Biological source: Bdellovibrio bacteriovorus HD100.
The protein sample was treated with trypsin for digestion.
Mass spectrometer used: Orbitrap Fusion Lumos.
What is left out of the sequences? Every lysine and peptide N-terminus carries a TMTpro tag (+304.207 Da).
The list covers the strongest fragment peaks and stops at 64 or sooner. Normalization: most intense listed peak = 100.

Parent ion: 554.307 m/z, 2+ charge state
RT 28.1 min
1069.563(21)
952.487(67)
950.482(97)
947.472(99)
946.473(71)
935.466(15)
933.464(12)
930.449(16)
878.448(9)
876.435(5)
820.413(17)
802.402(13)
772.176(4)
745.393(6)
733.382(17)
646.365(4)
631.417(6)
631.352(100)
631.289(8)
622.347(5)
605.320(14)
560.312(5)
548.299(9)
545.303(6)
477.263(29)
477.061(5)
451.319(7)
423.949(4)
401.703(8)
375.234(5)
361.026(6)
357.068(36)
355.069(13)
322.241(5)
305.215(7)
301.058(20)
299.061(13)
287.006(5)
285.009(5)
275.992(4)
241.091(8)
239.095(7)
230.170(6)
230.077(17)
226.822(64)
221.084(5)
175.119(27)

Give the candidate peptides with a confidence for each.
GDAGQSIR
How sure: 99%
Runners-up: none in contention

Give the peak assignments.
175.12 [y1], 305.22 [intact tag], 375.23 [y3], 477.26 [b2], 545.30 [precursor-H2O++], 548.30 [b3], 560.31 [y5], 605.32 [b4], 631.35 [y6], 733.38 [b5], 802.40 [b6-H2O], 820.41 [b6]

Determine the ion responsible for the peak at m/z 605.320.
It is b4 at m/z 605.320: the first 4 residues (GDAG), charge 1+.